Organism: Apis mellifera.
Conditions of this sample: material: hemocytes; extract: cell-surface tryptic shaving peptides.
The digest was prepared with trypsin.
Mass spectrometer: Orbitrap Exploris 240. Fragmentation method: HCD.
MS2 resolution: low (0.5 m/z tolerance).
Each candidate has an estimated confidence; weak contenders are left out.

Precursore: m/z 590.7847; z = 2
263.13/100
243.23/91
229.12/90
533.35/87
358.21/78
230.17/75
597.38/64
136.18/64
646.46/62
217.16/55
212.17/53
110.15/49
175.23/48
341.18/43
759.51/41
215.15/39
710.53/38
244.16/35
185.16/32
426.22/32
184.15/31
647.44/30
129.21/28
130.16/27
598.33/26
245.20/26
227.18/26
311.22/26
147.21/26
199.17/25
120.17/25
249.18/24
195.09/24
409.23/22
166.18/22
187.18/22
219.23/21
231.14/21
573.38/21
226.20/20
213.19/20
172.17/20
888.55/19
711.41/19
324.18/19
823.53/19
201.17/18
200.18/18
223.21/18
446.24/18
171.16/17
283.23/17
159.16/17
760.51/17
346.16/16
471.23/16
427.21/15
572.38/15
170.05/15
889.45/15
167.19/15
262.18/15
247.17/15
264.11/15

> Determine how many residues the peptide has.
Its length is 10 residues.

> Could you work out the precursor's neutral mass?
Mass (neutral) 1179.555 Da, computed as (m/z − 1.00728) × 2.

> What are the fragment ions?
175.23 is y1, 409.23 is y3, 597.38 is y5, 710.53 is y6, 823.53 is y7, 229.12 is b2, 358.21 is b3, 471.23 is b4, 212.17 is b2-NH3, 341.18 is b3-NH3, 201.17 is a2, 598.33 is y5 isotope, 711.41 is y6 isotope

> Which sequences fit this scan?
NNELISTSM(ox)R
Est. probability: 0.99